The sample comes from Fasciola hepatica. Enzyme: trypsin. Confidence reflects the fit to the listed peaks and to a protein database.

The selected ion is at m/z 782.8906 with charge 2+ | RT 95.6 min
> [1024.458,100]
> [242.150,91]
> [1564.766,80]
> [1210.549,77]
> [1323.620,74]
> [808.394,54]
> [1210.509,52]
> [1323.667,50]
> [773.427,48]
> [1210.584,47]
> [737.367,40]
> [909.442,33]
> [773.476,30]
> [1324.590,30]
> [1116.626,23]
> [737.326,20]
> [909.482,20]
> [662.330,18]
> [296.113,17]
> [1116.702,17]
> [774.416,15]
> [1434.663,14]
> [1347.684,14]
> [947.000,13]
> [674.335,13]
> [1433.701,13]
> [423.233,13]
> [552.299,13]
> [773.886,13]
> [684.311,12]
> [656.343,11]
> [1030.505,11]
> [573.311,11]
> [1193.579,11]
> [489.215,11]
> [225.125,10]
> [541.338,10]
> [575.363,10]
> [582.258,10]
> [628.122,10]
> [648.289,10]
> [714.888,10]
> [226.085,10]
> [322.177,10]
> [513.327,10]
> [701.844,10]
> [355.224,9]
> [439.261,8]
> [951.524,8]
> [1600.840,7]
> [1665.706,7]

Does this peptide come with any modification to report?
No modification to report.

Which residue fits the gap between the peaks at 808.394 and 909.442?
The spacing comes out at 101.048. That corresponds to threonine (T), residue mass 101.048.

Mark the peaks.
  423.233 y3
  737.367 y6
  808.394 y7
  909.442 y8
  1024.458 y9
  1210.549 y10
  1323.620 y11
  662.330 y11^2+
  242.150 b2
  656.343 b5
  1433.701 y12-18
  1434.663 y12-17
  225.125 b2-17
  773.886 prec-18^2+
  1564.766 prec

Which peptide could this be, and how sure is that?
1) LQIWDTAGQETFR, probability 99%

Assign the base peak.
The peak at m/z 1024.458 is assigned to y9, which represents the last 9 residues (DTAGQETFR), charge 1+.

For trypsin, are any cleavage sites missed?
None present.

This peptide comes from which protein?
RAB2B member RAS oncogene family (D915_006595, A0A4E0R3Z6), residues 57 to 69.

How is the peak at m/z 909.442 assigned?
That's y8 at m/z 909.442, in other words the last 8 residues (TAGQETFR), charge 1+.